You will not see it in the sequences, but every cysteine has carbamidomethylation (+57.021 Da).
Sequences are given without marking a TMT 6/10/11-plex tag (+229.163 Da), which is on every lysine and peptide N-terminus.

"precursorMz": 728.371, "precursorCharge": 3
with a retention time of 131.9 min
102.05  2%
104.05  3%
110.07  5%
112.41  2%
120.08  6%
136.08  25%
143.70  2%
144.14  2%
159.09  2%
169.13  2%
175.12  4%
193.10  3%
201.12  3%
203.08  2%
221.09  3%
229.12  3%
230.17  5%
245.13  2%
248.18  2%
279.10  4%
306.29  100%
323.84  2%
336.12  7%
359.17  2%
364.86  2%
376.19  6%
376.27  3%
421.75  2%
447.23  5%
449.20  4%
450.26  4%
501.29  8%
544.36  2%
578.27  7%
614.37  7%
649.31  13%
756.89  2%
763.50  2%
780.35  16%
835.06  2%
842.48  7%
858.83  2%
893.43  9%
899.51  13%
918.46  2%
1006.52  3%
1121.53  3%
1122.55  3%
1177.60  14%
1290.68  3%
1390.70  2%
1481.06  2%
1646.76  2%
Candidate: DGVIDLGYDLLMAMAGGSR (confidence 99%)
Mods: only the fixed ones; Elemental formula: C91[13C]4H156N23[15N]O30S2; Calculated monoisotopic mass: 2182.0965 Da; Bond coverage: 13 of 18; Observed mass: 2182.091 Da; Order not fixed by the main ion series: D1-V3, D5-L6, G16-S18
Explained peaks: 104.05 immonium M | 136.08 immonium Y | 175.12 y1 | 193.10 internal GY-CO | 201.12 internal ID-CO | 203.08 internal MA | 221.09 internal GY | 229.12 internal ID | 230.17 cleaved tag | 245.13 y2-NH3 | 279.10 internal YD | 336.12 internal GYD | 359.17 y4-NH3 | 376.19 y4 | 447.23 y5 | 449.20 internal DLGY | 501.29 b3 | 578.27 y6 | 614.37 b4 | 649.31 y7 | 780.35 y8 | 842.48 b6 | 893.43 y9 | 899.51 b7 | 1006.52 y10 | 1121.53 y11 | 1177.60 b9 | 1290.68 b10

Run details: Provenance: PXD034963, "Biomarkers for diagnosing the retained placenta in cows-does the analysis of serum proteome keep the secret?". The sample was obtained from Bos taurus. The study asked whether the serum proteome of dairy cows reveals biomarkers of retained placenta. Serum collected 12-24 h after calving from 9 cows with retained placenta and 6 with physiologic puerperium was compared by TMT-labelled LC-MS/MS, with each run holding five samples plus a pooled internal standard. Experimental condition: material: serum; time: 12-24 h after calving; mixed groups: retained placenta and physiologic puerperium samples plus pooled internal standard. Proteolytic enzyme: trypsin. Spectrometer: Q Exactive.